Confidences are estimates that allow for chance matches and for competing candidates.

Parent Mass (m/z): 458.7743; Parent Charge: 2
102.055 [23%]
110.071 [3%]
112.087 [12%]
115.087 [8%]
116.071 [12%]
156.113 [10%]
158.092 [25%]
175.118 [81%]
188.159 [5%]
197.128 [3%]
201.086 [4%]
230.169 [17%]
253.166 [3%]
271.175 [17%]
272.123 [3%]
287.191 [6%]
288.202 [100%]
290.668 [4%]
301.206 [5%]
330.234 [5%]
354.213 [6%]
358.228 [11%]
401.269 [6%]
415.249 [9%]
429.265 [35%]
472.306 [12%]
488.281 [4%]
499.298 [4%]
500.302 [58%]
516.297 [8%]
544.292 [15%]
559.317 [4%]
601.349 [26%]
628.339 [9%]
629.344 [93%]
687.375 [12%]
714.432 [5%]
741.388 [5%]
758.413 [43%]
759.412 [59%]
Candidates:
- (+229.16)-GAAAEIR [0.99]
Chemical formula: C36[13C]4H70N11[15N]O12; Precursor mass error: -0.0 ppm; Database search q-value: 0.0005; Protein match: Arpin (ARPIN, Q7Z6K5); Protein's organism: Homo sapiens; Order not shown by the fragments: none
Identified fragments:
102.055 [23%] "Imm-E"
110.071 [3%] "none"
112.087 [12%] "Imm-R-NH3"
115.087 [8%] "none"
116.071 [12%] "none"
156.113 [10%] "none"
158.092 [25%] "y1-NH3"
175.118 [81%] "y1"
188.159 [5%] "none"
197.128 [3%] "none"
201.086 [4%] "int AE"
230.169 [17%] "whole tag"
253.166 [3%] "none"
271.175 [17%] "y2-NH3"
272.123 [3%] "int AAE"
287.191 [6%] "b1"
288.202 [100%] "y2"
290.668 [4%] "none"
301.206 [5%] "none"
330.234 [5%] "a2"
354.213 [6%] "none"
358.228 [11%] "b2"
401.269 [6%] "a3"
415.249 [9%] "none"
429.265 [35%] "b3"
472.306 [12%] "a4"
488.281 [4%] "y4"
499.298 [4%] "none"
500.302 [58%] "b4"
516.297 [8%] "none"
544.292 [15%] "none"
559.317 [4%] "y5"
601.349 [26%] "a5"
628.339 [9%] "none"
629.344 [93%] "b5"
687.375 [12%] "none"
714.432 [5%] "none"
741.388 [5%] "none"
758.413 [43%] "none"
759.412 [59%] "none"

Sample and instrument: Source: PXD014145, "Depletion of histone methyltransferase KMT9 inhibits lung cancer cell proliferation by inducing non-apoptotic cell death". The specimen is from Homo sapiens. Cells lysed in RapiGest/HEPES, reduced (DTT), alkylated (iodoacetamide), two-step trypsin digestion, iST desalting, TMT-10plex labelling, high-pH reversed-phase fractionation; nanoLC C18 on Q Exactive Plus, DDA top-10. Conditions of this sample: strain: A549; material: cells; time: 3 days after transfection; medium: DMEM with 10% fetal calf serum; mixed conditions: siControl and siKMT9alpha knock-down, 4 replicates each. Protein digestion was performed with trypsin. Fragmentation method: HCD.